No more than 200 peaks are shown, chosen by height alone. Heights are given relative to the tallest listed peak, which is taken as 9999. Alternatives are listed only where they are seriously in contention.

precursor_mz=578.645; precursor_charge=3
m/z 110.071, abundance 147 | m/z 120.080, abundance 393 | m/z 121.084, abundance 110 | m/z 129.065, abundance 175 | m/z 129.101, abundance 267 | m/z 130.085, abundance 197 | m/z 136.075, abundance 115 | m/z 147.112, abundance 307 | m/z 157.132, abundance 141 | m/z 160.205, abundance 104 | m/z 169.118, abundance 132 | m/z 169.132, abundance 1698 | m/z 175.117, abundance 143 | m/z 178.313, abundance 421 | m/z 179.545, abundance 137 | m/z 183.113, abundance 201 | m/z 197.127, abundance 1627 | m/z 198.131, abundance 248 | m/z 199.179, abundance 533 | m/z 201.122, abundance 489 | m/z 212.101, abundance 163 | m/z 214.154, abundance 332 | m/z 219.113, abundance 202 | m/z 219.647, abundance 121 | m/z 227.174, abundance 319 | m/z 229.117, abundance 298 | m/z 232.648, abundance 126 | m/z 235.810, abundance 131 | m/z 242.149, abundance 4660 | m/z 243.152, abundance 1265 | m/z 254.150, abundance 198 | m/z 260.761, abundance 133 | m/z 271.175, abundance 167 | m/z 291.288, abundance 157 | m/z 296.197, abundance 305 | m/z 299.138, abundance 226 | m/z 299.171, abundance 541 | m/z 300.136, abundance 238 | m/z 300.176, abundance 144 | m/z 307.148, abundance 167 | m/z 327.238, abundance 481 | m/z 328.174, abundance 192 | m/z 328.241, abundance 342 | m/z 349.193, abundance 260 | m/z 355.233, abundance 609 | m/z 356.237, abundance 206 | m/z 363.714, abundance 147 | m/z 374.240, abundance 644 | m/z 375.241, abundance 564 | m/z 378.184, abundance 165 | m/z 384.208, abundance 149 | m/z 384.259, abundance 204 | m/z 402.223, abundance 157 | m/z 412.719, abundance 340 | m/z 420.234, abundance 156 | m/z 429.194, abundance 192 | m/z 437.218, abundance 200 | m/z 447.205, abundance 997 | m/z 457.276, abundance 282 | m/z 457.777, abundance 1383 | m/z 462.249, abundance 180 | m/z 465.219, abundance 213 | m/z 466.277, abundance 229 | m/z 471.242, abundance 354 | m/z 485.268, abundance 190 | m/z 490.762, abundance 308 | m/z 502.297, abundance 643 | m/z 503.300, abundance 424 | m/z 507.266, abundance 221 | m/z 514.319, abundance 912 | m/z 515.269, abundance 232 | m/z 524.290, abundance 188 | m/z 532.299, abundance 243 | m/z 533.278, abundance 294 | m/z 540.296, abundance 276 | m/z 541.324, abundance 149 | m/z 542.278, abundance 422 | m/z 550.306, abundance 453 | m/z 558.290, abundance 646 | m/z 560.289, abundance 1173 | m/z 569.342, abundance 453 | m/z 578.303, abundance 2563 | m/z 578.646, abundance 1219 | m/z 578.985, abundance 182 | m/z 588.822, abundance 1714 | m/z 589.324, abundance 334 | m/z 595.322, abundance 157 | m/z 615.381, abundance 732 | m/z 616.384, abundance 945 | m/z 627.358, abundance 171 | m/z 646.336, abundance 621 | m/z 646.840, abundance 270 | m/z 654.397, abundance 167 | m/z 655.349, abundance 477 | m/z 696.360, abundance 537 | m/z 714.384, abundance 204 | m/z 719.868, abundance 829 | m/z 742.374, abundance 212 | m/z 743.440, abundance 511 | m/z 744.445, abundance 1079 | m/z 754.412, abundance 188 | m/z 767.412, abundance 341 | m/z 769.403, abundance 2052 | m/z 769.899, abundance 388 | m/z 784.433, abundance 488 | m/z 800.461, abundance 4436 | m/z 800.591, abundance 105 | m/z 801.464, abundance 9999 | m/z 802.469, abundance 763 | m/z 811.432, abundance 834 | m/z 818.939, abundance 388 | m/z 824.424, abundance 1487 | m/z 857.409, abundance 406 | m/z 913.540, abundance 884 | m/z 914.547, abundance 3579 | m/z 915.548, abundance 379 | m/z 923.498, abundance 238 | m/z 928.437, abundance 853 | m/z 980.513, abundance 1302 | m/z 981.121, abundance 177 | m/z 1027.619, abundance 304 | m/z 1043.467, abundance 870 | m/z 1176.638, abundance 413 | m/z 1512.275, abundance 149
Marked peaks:
  120.080 immonium F
  121.084 immonium F iso1
  129.101 y1-H2O
  130.085 y1-NH3
  136.075 immonium Y
  147.112 y1
  169.132 a2
  197.127 b2
  198.131 b2 iso1
  254.150 int(PVG)
  296.197 b3
  384.208 y6^2
  412.719 y7^2
  462.249 y8^2
  466.277 y3
  490.762 y9^2
  540.296 y10^2
  558.290 b5
  578.646 p^3
  578.985 p^3 iso1
  588.822 y11^2
  589.324 y11^2 iso1
  595.322 y4
  646.336 y12^2
  646.840 y12^2 iso1
  655.349 b6
  696.360 y5
  719.868 y13^2
  754.412 b7
  767.412 y6
  769.403 y14^2
  769.899 y14^2 iso1
  811.432 b8
  818.939 y15^2
  824.424 y7
  923.498 y8
  980.513 y9
  1176.638 y11
Leading candidate: PVVFDPVGVGATEYRK (confidence 0.99)
Chemical formula: C80H124N20O23
Calculated mass: 1732.9148 Da
Intensity explained: 28%
Measured neutral mass: 1732.913 Da
Order not shown by the fragments: Y14-R15

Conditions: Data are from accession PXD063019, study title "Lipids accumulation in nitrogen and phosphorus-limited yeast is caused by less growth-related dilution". Organisms in this study: Yarrowia lipolytica and Rhodotorula toruloides. Sample details: strain: IFO0880; material: cells; method: label-free data-dependent acquisition, Orbitrap Fusion Lumos. Protein digestion was performed with trypsin. Fragmentation used: HCD.